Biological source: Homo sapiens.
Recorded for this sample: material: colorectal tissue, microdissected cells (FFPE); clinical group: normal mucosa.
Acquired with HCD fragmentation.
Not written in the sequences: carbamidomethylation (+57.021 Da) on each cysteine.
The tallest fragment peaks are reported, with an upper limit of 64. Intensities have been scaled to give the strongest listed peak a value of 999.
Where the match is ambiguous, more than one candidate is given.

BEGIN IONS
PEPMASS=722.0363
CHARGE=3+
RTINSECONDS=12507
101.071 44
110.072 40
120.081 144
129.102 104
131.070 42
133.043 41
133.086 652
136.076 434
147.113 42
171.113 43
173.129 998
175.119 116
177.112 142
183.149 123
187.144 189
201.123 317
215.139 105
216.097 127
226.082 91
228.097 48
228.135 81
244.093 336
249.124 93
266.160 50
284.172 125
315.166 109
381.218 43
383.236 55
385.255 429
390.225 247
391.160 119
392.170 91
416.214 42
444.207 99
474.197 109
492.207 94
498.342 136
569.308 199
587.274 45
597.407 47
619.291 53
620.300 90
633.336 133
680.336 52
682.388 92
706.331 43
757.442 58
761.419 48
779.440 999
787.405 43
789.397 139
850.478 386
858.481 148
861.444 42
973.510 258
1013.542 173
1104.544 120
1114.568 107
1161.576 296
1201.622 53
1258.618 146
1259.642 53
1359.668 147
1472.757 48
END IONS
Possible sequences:
* SLNEFTITGSTYAPIGEVHK (secure, 99%)
Elemental formula: C97H150N24O32 | Share of listed intensity explained: 62% | Protein's organism: Homo sapiens | Observed mass: 2163.087 Da | Residues the ladder does not order: S1-L2, I7-G9, S10-T11, G16-E17
Fragment ions:
- 110.07: immonium H
- 120.08: immonium F
- 129.10: y1-H2O
- 136.08: immonium Y
- 147.11: y1
- 171.11: internal IG
- 173.13: a2
- 187.14: internal TI-CO
- 201.12: b2
- 215.14: internal TI
- 216.10: internal NE-CO
- 226.08: internal NE-H2O
- 228.14: internal LN
- 244.09: internal NE
- 249.12: internal FT
- 266.16: y2-H2O
- 284.17: y2
- 315.17: b3
- 381.22: y7-H2O²⁺
- 383.24: y3
- 390.23: y7²⁺
- 391.16: internal NEF
- 416.21: a4
- 444.21: b4
- 492.21: internal NEFT
- 569.31: y5
- 633.34: internal PIGEVH
- 682.39: y6
- 761.42: y7-H2O
- 779.44: y7
- 787.41: y15²⁺
- 850.48: y8
- 1013.54: y9
- 1201.62: y11
- 1472.76: y14